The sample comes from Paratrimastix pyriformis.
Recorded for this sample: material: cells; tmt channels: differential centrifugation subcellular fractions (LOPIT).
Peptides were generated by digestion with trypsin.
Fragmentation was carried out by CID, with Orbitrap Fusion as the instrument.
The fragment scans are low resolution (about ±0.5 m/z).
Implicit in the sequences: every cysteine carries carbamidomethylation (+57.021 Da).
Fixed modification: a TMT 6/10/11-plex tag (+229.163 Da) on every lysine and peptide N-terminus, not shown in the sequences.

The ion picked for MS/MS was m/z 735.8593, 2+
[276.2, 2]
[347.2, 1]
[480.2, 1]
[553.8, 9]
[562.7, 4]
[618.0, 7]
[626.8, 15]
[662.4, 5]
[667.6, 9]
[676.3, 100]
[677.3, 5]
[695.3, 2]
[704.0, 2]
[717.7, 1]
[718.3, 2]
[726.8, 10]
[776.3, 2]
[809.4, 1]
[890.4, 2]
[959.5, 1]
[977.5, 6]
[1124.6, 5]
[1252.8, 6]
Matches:
1) MATENGGSFQVT (0.99)
Modified residues: only the fixed ones
Elemental formula: C59[13C]4H100N15[15N]O22S
Monoisotopic mass: 1469.7023 Da
Mass error: +1.2 ppm
Share of listed intensity explained: 20%
Measured neutral mass: 1469.704 Da
Specificity: one end was not made by the enzyme
Order not fixed by the main ion series: M1-E4, V11-T12
Peak labels: 726.8 = p-18^2 | 977.5 = b8 | 1252.8 = b10 | 662.4 = b4 | 1124.6 = b9 | 776.3 = b5 | 890.4 = b7 | 347.2 = y3 | 809.4 = y8 | 959.5 = b8-18